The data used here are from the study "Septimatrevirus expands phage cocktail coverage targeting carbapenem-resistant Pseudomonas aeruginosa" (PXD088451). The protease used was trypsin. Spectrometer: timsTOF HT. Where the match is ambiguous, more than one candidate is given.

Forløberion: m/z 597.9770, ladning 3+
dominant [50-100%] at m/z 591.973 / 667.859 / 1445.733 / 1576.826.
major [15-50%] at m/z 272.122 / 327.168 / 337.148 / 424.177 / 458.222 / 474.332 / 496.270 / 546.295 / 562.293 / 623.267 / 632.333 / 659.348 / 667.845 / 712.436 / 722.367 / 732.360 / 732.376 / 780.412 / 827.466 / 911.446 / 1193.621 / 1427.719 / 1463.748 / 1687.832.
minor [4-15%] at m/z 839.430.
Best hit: NTLEAATTYN[Deamidated]HTLITK
Estimated probability: 0.99
Next best: none
Mods: deamidation on N10; Calculated monoisotopic mass: 1790.9050 Da; Precursor error: +2.3 ppm; Matched intensity: 60%; Backbone bonds with an ion: 9 of 15; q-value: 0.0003; Protein: Minor capsid protein (A0A6M4B9U3); Location: 135-150; Neutral mass: 1790.909 Da; Order not fixed by the main ion series: A6-T7, T8-Y9, H11-T12, L13-K16
Matched peaks: [(474.33, "y4"), (712.44, "y6"), (827.47, "y7"), (546.30, "y9²⁺"), (632.33, "y11²⁺"), (667.85, "y12²⁺"), (1463.75, "y13"), (732.38, "y13²⁺"), (1576.83, "y14"), (839.43, "y15²⁺"), (458.22, "b4"), (659.35, "y12-NH3²⁺"), (1445.73, "y13-H2O"), (780.41, "y14-NH3²⁺"), (591.97, "precursor-H2O³⁺")]